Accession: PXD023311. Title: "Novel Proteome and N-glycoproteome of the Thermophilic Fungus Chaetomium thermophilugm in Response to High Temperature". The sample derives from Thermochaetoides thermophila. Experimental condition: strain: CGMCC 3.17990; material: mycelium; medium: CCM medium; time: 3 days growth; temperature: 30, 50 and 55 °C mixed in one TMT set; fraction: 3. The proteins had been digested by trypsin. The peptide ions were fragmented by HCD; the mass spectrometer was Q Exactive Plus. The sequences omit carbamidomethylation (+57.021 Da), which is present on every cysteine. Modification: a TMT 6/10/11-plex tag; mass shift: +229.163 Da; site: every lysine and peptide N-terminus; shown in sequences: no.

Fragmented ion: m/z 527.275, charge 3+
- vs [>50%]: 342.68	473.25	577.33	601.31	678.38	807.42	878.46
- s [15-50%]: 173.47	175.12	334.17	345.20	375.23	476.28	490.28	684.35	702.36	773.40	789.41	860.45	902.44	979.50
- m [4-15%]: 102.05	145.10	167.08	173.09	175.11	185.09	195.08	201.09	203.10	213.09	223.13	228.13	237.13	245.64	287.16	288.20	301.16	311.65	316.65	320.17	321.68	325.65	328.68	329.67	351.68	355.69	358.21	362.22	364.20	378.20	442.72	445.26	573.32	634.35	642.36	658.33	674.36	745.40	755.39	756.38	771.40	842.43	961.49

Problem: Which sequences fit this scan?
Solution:
#1 DQQTAETTTSLR - 99%

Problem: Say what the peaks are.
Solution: imm(E) (102.05); int. TA-CO (145.10); int. TA (173.09); int. TT-CO (175.11); y1 (175.12); int. TT-H2O (185.09); int. AE (201.09); int. TT (203.10); y2 (288.20); b1 (345.20); y3-NH3 (358.21); y3 (375.23); a2 (445.26); b2 (473.25); y4 (476.28); a3 (573.32); y5 (577.33); b3 (601.31); a4 (674.36); y6 (678.38); b4-H2O (684.35); b4 (702.36); a5 (745.40); b5-H2O (755.39); b5-NH3 (756.38); b5 (773.40); y7-H2O (789.41); y7 (807.42); y8-H2O (860.45); y8 (878.46); b6 (902.44); y9-H2O (961.49); y9 (979.50)

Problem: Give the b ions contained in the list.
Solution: b1, b2, b3, b4, b5 and b6.

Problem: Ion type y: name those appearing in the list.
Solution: y1, y2, y3, y4, y5, y6, y7, y8 and y9.

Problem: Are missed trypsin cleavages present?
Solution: No.

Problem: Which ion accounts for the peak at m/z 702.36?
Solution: The ion b4 accounts for m/z 702.36: the first 4 residues (DQQT), charge 1+.